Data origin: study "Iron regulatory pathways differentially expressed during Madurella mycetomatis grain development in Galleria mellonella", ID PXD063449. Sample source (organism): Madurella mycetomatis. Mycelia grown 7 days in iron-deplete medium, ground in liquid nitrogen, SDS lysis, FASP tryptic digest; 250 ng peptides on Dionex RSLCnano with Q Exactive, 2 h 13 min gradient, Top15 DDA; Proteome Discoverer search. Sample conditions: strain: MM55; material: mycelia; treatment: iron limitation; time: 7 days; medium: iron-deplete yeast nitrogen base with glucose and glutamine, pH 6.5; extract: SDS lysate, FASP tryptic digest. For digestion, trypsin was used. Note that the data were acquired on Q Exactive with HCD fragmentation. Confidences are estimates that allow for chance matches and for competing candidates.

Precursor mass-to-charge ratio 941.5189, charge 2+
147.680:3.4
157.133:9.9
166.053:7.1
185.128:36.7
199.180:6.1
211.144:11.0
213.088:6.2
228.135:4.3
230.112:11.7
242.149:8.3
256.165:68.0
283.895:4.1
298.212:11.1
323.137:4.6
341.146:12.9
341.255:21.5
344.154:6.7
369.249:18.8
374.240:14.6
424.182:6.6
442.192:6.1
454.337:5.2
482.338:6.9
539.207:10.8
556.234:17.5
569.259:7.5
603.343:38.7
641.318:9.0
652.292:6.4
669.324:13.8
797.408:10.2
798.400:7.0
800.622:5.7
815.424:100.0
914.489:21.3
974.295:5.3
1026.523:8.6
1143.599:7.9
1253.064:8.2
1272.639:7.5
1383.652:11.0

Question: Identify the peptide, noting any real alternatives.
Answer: LAALLQETQVPDTQNLK
Chance of being right: 99%
Other possibilities: none in contention

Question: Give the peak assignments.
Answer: {"a2": 157.133, "b2": 185.128, "int PD": 213.088, "int QV": 228.135, "int TQ": 230.112, "int LQ": 242.149, "b3": 256.165, "int ALL": 298.212, "a4": 341.255, "int TQN": 344.154, "b4": 369.249, "y3": 374.240, "int PDTQ": 442.192, "a5": 454.337, "b5": 482.338, "int PDTQN": 556.234, "y5": 603.343, "y7-18": 797.408, "y7-17": 798.400, "y7": 815.424, "y8": 914.489, "y10": 1143.599, "y11": 1272.639}

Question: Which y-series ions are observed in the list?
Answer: y3, y5, y7, y8, y10 and y11.